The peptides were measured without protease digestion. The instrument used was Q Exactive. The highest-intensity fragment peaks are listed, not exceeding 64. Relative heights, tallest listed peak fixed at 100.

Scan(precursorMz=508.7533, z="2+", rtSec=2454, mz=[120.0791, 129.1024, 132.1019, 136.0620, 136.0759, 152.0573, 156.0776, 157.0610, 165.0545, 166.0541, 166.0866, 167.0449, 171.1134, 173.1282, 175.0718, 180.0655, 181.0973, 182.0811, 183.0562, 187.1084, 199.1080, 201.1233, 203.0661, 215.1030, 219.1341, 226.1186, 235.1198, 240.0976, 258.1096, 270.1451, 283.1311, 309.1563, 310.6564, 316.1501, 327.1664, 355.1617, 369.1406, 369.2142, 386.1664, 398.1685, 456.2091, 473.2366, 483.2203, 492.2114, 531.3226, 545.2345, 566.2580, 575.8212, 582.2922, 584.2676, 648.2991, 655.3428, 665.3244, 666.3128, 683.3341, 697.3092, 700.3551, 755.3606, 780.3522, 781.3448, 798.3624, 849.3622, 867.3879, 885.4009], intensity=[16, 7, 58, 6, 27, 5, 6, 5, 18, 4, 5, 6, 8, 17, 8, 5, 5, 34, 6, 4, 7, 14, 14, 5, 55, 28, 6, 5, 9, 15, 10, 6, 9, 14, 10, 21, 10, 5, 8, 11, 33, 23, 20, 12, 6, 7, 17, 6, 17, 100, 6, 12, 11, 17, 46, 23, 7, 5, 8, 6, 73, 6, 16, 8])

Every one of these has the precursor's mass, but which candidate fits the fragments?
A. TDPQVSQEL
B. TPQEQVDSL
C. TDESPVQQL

TPQEQVDSL, labeled B. A count of matched b and y ions gives 2 for A, 9 for B and 2 for C.

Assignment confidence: probable, 90%
Other contenders: PTQEQVDSL, outside chance, 5%
Explained peaks (first sequence): 584.2676 -> b5, 798.3624 -> b7, 132.1019 -> y1, 219.1341 -> y2, 683.3341 -> b6, 456.2091 -> b4, 226.1186 -> PQ internal, 355.1617 -> PQE internal, 483.2203 -> PQEQ internal, 666.3128 -> b6-NH3, 566.2580 -> b5-H2O, 582.2922 -> PQEQV internal, 867.3879 -> b8-H2O, 203.0661 -> DS internal, 316.1501 -> y3-H2O, 201.1233 -> y2-H2O, 655.3428 -> a6, 665.3244 -> b6-H2O, 327.1664 -> b3, 258.1096 -> QE internal, 885.4009 -> b8, 171.1134 -> a2, 386.1664 -> QEQ internal, 175.0718 -> DS-CO internal, 780.3522 -> b7-H2O, 199.1080 -> b2, 309.1563 -> b3-H2O, 181.0973 -> b2-H2O, 215.1030 -> VD internal, 240.0976 -> QE-H2O internal, 187.1084 -> VD-CO internal